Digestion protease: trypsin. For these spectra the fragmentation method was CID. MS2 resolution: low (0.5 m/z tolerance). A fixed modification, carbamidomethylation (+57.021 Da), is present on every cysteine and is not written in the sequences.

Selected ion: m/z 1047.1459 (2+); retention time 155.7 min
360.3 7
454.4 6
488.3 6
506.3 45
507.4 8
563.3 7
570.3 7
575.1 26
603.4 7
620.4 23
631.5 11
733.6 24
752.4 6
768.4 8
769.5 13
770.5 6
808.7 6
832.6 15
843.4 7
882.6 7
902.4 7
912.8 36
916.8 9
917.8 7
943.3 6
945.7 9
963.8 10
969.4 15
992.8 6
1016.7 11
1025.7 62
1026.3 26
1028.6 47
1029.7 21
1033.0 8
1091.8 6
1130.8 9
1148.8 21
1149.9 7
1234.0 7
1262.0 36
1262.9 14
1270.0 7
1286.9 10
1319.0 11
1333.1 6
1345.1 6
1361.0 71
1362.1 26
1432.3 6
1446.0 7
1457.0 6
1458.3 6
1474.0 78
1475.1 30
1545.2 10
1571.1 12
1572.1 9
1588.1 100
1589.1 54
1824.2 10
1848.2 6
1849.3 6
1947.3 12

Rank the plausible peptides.
1) [+43.0058]-LLPTLLLRNALVLNPYVK	probable, 85%

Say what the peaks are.
y4	506.3
y5	620.4
y6	733.6
y7	832.6
y8	945.7
y9	1016.7
y11	1286.9
y16	1824.2
y16^2	912.8
y17^2	969.4
b8	963.8
b10	1148.8
b10^2	575.1
b11	1262.0
b11^2	631.5
b12	1361.0
b13	1474.0
b14	1588.1
b16	1848.2
b17	1947.3
y5-NH3	603.4
b5-H2O	563.3
b13-NH3	1457.0
b14-NH3	1571.1
a11	1234.0
a13	1446.0
y10 or b10-H2O	1130.8
y4 isotope	507.4
b10 isotope	1149.9
b11 isotope	1262.9
b12 isotope	1362.1
b13 isotope	1475.1
b14-NH3 isotope	1572.1
b14 isotope	1589.1
b16 isotope	1849.3